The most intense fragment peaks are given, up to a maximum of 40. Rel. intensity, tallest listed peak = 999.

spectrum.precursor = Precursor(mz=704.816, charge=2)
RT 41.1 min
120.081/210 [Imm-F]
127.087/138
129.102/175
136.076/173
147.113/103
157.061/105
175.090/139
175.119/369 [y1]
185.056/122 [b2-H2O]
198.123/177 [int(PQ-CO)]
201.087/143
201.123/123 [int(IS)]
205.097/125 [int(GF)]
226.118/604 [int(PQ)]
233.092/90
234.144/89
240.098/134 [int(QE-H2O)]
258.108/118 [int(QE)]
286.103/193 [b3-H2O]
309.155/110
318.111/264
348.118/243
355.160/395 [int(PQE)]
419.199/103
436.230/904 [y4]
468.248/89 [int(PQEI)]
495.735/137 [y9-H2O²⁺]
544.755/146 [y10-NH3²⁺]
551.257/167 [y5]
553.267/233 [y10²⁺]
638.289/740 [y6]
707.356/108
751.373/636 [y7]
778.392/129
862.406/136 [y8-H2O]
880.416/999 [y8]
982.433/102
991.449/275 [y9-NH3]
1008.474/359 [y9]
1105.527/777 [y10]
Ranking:
1. DSTPQEISDGGFR | 99%
Mods: none
Monoisotopic mass: 1407.6266 Da
Protein's organism: Mus musculus
Specificity: one end was not made by the enzyme

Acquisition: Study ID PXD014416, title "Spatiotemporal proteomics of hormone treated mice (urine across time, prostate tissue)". Organism(s): Mus musculus. Recorded for this sample: material: prostate; treatment: untreated; time: 8 weeks. The digest was prepared with trypsin. Instrument: Q Exactive; fragmentation: HCD.